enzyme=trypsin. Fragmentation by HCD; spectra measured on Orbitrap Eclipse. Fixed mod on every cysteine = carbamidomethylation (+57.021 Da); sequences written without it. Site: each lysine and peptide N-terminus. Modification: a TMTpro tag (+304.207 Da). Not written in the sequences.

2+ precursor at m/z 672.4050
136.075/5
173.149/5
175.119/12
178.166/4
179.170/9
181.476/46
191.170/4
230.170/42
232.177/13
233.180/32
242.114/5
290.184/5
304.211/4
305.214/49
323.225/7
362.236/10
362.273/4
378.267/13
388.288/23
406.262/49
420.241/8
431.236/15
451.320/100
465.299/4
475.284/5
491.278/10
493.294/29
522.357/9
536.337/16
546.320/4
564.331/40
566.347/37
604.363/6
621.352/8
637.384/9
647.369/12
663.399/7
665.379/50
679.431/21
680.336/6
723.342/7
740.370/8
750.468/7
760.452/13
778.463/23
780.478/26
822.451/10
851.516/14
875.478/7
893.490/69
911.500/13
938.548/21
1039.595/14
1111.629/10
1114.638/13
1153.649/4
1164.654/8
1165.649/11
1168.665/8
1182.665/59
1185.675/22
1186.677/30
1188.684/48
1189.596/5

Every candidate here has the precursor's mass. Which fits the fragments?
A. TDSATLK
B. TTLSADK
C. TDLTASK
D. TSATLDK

Answer: D

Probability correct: 99%
Peaks accounted for: whole tag 305.214, a1 378.267, b1 406.262, y1 451.320, a2 465.299, b2-H2O 475.284, b2 493.294, a3 536.337, b3-H2O 546.320, b3 564.331, y2 566.347, a4 637.384, b4-H2O 647.369, prec-H2O++ 663.399, b4 665.379, y3 679.431, a5 750.468, b5-H2O 760.452, b5 778.463, y4 780.478, y5 851.516, b6-H2O 875.478, b6 893.490, y6 938.548